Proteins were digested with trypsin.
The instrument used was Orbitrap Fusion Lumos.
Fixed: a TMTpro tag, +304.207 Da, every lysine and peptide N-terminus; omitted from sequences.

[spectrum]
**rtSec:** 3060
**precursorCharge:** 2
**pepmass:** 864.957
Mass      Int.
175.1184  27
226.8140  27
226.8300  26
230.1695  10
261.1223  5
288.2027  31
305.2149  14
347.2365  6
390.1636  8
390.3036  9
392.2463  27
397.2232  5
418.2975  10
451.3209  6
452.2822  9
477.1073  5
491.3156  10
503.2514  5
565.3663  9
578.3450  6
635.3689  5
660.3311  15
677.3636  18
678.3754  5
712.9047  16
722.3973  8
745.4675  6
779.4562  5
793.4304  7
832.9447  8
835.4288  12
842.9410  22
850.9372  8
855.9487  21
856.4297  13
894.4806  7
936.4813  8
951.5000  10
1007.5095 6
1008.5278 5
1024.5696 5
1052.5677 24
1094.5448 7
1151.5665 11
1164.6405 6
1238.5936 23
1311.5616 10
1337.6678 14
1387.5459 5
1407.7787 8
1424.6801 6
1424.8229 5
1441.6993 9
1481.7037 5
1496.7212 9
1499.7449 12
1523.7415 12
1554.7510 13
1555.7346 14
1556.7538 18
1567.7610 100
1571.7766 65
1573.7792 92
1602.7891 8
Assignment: SVSGSATGTPYELR (secure)
Mods: only the fixed ones
Chemical formula: C68[13C]7H122N18[15N]2O26
Explained intensity: 37%
Measured neutral mass: 1727.899 Da
Residues the ladder does not order: P10-E12
Matched peaks:
mz,ion
175.12,y1
288.20,y2
305.21,intact tag
390.16,int(PYE)
392.25,b1
491.32,b2
503.25,int(PYEL)
578.35,b3
635.37,b4
660.33,y5-NH3
677.36,y5
722.40,b5
793.43,b6
835.43,y7
855.95,parent-H2O++
856.43,parent-NH3++
894.48,b7
936.48,y8
951.50,b8
1007.51,y9
1052.57,b9
1094.54,y10
1151.57,y11
1238.59,y12
1337.67,y13
1441.70,b12